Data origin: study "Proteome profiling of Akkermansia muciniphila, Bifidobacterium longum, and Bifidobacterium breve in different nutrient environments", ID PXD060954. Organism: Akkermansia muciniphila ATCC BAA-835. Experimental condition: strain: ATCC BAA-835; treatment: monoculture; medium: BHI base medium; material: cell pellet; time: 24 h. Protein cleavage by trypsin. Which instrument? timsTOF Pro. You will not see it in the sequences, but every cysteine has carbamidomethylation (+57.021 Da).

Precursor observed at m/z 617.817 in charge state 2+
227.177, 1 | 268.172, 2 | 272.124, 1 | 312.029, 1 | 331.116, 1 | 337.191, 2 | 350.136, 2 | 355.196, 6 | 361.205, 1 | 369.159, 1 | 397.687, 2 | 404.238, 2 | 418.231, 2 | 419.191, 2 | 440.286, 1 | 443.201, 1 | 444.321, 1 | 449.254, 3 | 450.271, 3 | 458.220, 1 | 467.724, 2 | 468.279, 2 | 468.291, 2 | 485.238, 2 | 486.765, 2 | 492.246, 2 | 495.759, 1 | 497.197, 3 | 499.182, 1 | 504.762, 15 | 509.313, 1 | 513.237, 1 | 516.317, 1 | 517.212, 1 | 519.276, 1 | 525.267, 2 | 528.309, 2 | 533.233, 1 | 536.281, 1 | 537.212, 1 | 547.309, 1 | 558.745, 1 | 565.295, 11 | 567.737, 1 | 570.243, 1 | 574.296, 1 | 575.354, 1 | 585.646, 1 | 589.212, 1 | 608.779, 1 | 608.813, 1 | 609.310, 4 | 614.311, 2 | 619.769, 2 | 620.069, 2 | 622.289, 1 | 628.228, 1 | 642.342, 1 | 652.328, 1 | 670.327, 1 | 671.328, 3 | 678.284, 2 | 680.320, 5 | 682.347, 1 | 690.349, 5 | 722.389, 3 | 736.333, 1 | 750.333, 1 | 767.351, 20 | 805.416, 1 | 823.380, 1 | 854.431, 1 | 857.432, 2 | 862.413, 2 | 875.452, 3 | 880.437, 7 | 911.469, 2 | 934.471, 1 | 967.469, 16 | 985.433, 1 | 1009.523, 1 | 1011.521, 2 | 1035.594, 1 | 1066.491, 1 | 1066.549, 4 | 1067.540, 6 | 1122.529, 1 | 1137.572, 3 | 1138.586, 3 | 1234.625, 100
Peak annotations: 361.205: y3 +VDK, 418.231: y4 +G, 565.295: y5 +F, 680.320: y6 +D, 767.351: y7 +S, 880.437: y8 +I, 967.469: y9 +S, 1137.572: y11 +AV, 355.196: b4, 468.279: b5 +I, 750.333: y7-17, 450.271: b5-18, 652.328: b7-18, 440.286: a5, 608.813: precursor-18^2, 609.310: precursor-17^2, 1234.625: precursor, 272.124: GVD internal, 419.191: DFGV internal
Top candidate: PAVSISDFGVDK (fair, 75%) / PAVSLSDFGVDK (speculative, 25%)
The sequence fits with Ile and with Leu.
Precursor neutral mass: 1233.619 Da